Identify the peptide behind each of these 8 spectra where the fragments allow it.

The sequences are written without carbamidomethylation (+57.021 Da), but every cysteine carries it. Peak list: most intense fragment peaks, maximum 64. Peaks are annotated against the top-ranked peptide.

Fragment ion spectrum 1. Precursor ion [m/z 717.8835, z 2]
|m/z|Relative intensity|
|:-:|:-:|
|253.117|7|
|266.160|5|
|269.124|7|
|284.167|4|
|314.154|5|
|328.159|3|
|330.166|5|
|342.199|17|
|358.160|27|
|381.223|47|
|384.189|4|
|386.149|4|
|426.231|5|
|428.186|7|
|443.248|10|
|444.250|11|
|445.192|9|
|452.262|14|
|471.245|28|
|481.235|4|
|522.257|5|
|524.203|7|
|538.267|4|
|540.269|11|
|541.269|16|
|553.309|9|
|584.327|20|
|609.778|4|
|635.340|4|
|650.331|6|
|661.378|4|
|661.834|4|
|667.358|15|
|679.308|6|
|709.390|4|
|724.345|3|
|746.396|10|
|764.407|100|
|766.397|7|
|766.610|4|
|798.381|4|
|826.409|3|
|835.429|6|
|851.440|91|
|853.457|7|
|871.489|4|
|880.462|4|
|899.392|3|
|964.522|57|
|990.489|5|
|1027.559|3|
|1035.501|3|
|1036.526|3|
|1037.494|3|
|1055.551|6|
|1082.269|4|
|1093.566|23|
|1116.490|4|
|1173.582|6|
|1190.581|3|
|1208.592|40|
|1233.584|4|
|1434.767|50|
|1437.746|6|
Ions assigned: 266.160 y2-H2O, 330.166 int(ELS), 342.199 b3, 358.160 int(LDE), 381.223 y3, 384.189 int(PNTA), 443.248 a4, 445.192 int(DELS), 452.262 y4, 471.245 b4, 553.309 y5, 584.327 b5, 650.331 y6-NH3, 667.358 y6, 746.396 y7-H2O, 764.407 y7, 851.440 y8, 964.522 y9, 1036.526 b10-H2O, 1093.566 y10, 1190.581 y11-H2O, 1208.592 y11, 1434.767 parent
Top candidate: LLDELSPNTAPHK, 99%
Mods: none
Backbone bonds with an ion: 9 of 12

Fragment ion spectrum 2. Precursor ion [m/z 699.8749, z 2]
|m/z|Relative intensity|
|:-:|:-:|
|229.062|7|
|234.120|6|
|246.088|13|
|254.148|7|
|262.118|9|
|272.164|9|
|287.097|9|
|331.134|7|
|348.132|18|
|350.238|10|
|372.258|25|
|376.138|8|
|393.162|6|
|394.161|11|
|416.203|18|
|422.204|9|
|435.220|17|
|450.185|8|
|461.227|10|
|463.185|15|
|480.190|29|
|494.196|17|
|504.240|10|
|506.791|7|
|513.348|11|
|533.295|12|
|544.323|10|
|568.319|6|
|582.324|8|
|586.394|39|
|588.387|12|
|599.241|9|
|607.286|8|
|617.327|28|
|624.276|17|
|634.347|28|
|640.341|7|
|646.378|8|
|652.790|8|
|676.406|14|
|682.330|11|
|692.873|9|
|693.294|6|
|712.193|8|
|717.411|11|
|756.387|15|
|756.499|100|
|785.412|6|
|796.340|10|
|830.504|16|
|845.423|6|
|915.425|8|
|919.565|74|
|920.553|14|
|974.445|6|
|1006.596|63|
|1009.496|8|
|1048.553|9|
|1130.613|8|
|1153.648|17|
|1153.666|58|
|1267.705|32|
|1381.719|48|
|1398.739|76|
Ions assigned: 229.062 b2-NH3, 246.088 b2, 262.118 int(NF), 350.238 y6++, 372.258 y3, 376.138 b3-NH3, 393.162 b3, 480.190 b4, 568.319 y10-H2O++, 586.394 y5, 634.347 y11++, 756.499 y7, 796.340 b7-NH3, 919.565 y8, 1006.596 y9, 1009.496 b9-H2O, 1153.666 y10, 1267.705 y11, 1398.739 parent
Top candidate: MNFSYGLTIKPK, 99%
Mods: none
Backbone bonds with an ion: 8 of 11

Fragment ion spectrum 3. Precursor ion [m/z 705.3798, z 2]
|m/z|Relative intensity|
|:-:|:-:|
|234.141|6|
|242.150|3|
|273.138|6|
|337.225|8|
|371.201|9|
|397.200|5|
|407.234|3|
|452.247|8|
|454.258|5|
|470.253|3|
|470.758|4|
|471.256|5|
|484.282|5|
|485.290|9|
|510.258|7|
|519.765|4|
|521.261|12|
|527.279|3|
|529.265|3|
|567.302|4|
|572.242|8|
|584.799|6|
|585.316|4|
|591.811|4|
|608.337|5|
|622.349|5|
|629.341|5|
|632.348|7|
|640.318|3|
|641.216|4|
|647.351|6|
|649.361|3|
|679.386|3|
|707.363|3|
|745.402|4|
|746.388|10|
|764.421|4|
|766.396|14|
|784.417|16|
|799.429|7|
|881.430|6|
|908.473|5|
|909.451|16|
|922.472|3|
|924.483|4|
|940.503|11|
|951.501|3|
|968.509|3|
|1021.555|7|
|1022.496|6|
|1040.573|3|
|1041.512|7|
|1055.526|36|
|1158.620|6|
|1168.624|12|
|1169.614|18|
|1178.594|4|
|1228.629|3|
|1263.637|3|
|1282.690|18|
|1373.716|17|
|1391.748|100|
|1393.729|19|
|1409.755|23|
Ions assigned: 234.141 y2, 242.150 b2, 337.225 b3-H2O, 371.201 y3, 452.247 b4-H2O, 470.253 b4, 470.758 y8++, 484.282 y4, 510.258 b5-NH3, 527.279 b5, 584.799 y10++, 608.337 b6-H2O, 629.341 y5-H2O, 632.348 y11-H2O++, 647.351 y5, 745.402 b7-H2O, 746.388 b7-NH3, 766.396 y6-H2O, 784.417 y6, 908.473 b8-H2O, 909.451 b8-NH3, 922.472 y8-H2O, 940.503 y8, 1021.555 b9-H2O, 1055.526 y9, 1158.620 b10-H2O, 1168.624 y10, 1263.637 b11, 1409.755 parent
Top candidate: QILDGVHYLHSK, 99%
Mods: none
Backbone bonds with an ion: 10 of 11

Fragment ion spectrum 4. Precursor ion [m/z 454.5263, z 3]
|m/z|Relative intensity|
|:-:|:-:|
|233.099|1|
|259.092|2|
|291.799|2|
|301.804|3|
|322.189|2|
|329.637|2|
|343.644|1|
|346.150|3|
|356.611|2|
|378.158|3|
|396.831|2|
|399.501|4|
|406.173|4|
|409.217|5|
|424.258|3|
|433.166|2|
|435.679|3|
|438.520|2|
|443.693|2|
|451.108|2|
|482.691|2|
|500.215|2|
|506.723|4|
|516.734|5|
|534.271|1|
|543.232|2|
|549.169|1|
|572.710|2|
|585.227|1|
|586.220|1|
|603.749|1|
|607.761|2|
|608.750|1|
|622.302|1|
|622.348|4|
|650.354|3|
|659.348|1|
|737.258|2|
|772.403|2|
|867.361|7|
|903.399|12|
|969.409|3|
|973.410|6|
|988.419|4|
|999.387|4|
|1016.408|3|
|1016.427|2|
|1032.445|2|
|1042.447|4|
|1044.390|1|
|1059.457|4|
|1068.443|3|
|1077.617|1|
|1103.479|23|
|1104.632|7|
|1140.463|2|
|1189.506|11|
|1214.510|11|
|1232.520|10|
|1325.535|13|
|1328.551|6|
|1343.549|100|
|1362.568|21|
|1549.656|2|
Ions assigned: 406.173 b4, 543.232 y9-H2O++, 1103.479 y9
Top candidate: NGSFGGQYSECR, 60%

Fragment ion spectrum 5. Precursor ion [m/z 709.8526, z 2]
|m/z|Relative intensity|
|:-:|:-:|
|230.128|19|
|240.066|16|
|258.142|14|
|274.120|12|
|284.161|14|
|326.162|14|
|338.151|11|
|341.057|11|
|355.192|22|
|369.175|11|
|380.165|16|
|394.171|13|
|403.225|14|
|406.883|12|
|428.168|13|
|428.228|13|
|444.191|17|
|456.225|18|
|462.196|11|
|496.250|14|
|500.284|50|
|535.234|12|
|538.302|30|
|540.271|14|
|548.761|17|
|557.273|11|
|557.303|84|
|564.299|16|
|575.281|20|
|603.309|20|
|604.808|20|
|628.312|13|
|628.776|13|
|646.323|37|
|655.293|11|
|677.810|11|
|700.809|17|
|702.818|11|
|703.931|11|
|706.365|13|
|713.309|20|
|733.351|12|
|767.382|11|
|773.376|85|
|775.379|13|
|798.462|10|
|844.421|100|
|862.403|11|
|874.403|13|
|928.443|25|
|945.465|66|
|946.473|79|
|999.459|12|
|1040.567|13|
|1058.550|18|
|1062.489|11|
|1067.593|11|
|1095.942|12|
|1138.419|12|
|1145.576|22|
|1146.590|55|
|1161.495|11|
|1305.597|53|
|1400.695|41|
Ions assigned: 258.142 y2-NH3, 274.120 b2, 403.225 y3, 456.225 b4-H2O, 500.284 y4, 540.271 y5-NH3, 557.273 b5-H2O, 557.303 y5, 564.299 y11-H2O++, 575.281 b5, 628.312 b6-H2O, 646.323 b6, 733.351 b7, 773.376 y7, 844.421 y8, 862.403 b8, 928.443 y9-NH3, 945.465 y9, 946.473 y9 isotope, 1058.550 y10, 1145.576 y11, 1305.597 y12
Top candidate: ICSLTASEGPQQK, 99%
Mods: only the fixed ones
Backbone bonds with an ion: 10 of 12

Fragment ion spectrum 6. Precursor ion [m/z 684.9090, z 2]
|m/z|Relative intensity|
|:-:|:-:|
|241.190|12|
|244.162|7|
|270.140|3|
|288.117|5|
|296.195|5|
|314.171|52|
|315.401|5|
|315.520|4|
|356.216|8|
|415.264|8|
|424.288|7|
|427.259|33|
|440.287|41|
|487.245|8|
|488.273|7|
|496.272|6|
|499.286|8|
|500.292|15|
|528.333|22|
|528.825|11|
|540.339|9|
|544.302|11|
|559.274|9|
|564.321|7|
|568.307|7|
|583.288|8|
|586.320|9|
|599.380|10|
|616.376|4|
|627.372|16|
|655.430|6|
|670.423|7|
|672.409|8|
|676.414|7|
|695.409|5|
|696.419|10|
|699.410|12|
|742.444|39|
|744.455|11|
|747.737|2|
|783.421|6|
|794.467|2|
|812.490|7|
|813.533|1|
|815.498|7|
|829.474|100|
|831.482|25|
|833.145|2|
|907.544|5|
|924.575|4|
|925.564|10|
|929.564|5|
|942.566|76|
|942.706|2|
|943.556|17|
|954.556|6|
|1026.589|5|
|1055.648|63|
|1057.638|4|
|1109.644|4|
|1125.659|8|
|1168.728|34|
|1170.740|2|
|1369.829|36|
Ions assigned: 244.162 y2, 314.171 b3, 356.216 int(EIL), 427.259 b4, 440.287 y4, 528.333 y10++, 540.339 b5, 599.380 a6, 627.372 b6, 742.444 y7, 783.421 b8-H2O, 829.474 y8, 942.566 y9, 1026.589 b10, 1055.648 y10, 1125.659 b11, 1168.728 y11
Top candidate: AEILLSSSKPVPK, 99%
Mods: none
Backbone bonds with an ion: 8 of 12

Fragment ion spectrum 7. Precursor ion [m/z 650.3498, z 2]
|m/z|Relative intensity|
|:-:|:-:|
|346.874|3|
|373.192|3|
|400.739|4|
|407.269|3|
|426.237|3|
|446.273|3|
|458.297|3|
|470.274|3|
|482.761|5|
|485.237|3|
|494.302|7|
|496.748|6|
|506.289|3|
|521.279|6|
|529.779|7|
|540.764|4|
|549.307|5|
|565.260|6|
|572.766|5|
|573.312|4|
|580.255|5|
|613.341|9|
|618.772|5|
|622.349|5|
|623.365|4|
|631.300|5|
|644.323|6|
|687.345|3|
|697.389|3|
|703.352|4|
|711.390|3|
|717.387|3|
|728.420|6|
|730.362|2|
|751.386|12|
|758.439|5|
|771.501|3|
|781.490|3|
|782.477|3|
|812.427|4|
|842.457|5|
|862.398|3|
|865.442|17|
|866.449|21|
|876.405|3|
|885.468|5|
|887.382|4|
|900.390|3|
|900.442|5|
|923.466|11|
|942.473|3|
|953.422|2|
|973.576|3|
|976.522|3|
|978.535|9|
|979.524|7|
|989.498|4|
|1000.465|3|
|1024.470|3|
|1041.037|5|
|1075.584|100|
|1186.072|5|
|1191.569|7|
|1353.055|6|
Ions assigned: 485.237 int(LNEQ), 494.302 y4, 529.779 y9-NH3++, 549.307 b5, 622.349 y5, 751.386 y6, 865.442 y7, 978.535 y8, 1075.584 y9
Top candidate: (-17.03)-QIPLNEQFLSK, 99%
Mods: cyclisation to pyroglutamate on the N-terminus
Backbone bonds with an ion: 6 of 10

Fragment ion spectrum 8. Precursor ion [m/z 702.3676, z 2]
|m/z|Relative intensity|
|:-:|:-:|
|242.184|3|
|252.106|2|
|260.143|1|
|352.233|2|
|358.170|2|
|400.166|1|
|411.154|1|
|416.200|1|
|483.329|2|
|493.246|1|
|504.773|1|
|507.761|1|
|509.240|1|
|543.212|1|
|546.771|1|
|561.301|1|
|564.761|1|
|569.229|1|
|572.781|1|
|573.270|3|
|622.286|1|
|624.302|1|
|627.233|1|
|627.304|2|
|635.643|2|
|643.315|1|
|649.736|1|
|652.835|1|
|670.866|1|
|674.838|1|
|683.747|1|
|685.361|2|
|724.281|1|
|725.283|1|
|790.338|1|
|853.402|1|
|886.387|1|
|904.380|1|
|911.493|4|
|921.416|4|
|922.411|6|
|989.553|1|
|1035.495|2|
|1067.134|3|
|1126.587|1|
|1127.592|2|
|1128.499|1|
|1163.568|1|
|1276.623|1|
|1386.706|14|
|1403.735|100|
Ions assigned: 242.184 b2, 260.143 y2-H2O, 352.233 b3-H2O, 483.329 b4, 493.246 y4, 509.240 y9-NH3++, 572.781 y10-H2O++, 573.270 y10-NH3++, 622.286 y5, 790.338 y7-NH3, 904.380 y8-NH3, 911.493 b8, 921.416 y8, 1126.587 b10, 1127.592 b10 isotope, 1403.735 parent
Top candidate: KIQINNAENTMK, 90%
Mods: none
Backbone bonds with an ion: 5 of 11

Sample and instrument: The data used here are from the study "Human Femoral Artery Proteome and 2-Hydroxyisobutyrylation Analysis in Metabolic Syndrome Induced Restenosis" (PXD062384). The sample material stems from Homo sapiens. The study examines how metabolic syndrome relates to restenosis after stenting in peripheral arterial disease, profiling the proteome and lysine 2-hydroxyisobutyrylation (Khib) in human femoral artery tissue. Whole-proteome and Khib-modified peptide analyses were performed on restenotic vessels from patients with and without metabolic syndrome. The protease here was trypsin. The mass spectrometer was timsTOF Pro. Fragments with a clear isotope pattern were recalculated as singly charged ions.